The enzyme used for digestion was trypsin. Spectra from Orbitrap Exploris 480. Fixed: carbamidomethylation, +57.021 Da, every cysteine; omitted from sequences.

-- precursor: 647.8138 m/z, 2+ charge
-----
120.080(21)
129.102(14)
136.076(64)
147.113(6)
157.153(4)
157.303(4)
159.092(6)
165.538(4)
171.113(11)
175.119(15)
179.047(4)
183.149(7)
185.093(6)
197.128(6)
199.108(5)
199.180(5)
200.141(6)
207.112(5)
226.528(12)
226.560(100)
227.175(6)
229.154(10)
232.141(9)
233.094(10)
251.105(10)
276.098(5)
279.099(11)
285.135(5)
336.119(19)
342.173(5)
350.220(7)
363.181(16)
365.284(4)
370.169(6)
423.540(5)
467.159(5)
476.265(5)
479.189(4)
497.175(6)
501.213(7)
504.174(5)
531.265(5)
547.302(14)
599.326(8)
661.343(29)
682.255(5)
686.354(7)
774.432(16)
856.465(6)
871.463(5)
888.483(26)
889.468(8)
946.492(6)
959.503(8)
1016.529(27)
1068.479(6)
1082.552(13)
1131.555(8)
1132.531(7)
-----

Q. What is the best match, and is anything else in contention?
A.
- YDGANLNAIMGR - 0.99

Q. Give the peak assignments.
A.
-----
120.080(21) [?]
129.102(14) [?]
136.076(64) [immonium Y]
147.113(6) [?]
157.153(4) [?]
157.303(4) [?]
159.092(6) [?]
165.538(4) [?]
171.113(11) [?]
175.119(15) [y1]
179.047(4) [?]
183.149(7) [?]
185.093(6) [?]
197.128(6) [?]
199.108(5) [?]
199.180(5) [?]
200.141(6) [?]
207.112(5) [?]
226.528(12) [?]
226.560(100) [?]
227.175(6) [?]
229.154(10) [?]
232.141(9) [y2]
233.094(10) [?]
251.105(10) [a2]
276.098(5) [?]
279.099(11) [b2]
285.135(5) [?]
336.119(19) [b3]
342.173(5) [?]
350.220(7) [?]
363.181(16) [y3]
365.284(4) [?]
370.169(6) [?]
423.540(5) [?]
467.159(5) [?]
476.265(5) [y4]
479.189(4) [?]
497.175(6) [?]
501.213(7) [?]
504.174(5) [b5-NH3]
531.265(5) [?]
547.302(14) [y5]
599.326(8) [?]
661.343(29) [y6]
682.255(5) [?]
686.354(7) [?]
774.432(16) [y7]
856.465(6) [?]
871.463(5) [?]
888.483(26) [?]
889.468(8) [?]
946.492(6) [?]
959.503(8) [y9]
1016.529(27) [y10]
1068.479(6) [?]
1082.552(13) [?]
1131.555(8) [y11]
1132.531(7) [?]
-----

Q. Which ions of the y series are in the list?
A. y1, y2, y3, y4, y5, y6, y7, y9, y10 and y11.

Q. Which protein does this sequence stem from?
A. Probable glycine dehydrogenase (decarboxylating) subunit 2 (gcvPB, A0ABX5QRC0), residues 236 to 247.